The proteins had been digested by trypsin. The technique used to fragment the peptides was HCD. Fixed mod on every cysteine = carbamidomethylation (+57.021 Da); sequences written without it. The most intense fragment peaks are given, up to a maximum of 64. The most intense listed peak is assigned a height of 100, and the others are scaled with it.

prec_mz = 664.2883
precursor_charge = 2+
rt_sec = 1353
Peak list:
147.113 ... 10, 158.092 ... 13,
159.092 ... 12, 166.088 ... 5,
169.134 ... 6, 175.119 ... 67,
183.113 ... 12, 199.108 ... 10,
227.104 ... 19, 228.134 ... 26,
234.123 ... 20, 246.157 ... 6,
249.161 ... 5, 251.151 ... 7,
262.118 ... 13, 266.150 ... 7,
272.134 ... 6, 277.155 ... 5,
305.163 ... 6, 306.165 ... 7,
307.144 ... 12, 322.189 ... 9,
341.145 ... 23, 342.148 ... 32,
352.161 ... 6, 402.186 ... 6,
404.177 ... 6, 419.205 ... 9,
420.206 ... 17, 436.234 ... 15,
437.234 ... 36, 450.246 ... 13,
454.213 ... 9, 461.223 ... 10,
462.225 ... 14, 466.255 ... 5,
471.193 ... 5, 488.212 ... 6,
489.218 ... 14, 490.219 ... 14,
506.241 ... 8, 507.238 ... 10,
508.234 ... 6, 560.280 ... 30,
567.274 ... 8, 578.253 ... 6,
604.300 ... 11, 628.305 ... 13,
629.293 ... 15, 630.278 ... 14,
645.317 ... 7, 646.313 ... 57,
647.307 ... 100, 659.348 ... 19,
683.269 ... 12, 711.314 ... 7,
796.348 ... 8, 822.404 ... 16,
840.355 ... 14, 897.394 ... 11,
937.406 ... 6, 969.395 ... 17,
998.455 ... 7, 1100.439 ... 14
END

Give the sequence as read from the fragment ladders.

With m/z 664.2883 and charge 2+, the precursor has a neutral mass of 1326.562 Da.

y ions in order from the C-terminus, measured from water plus a proton (19.018):
y1 147.113: +128.095 = K
y2 307.144: +160.031 = C(+57.02)
y3 454.213: +147.069 = F
y5 711.314: +257.101 = possibly A + W, or C(+57.02) + P, or E + Q (order not shown)
y6 840.355: +129.041 = E
y7 969.395: +129.040 = E
y8 1100.439: +131.044 = M
Gap from the last y ion to MH+: 227.13 = possibly A + R, or L/I + N, or Q + V (order not shown)

So far the sequence reads <227.13>MEE<257.101>FCK, with masses in place of the unread parts.

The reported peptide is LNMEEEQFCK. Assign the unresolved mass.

Gap 227.13 -> LN (227.127)
Gap 257.101 -> EQ (257.101)
The whole peptide comes to 1326.558 Da, against 1326.562 measured.

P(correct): 99%
Peak assignments: 147.113: y1, 307.144: y2, 454.213: y3, 711.314: y5, 840.355: y6, 969.395: y7, 1100.439: y8, 228.134: b2, 342.148: b3-NH3, 471.193: b4-NH3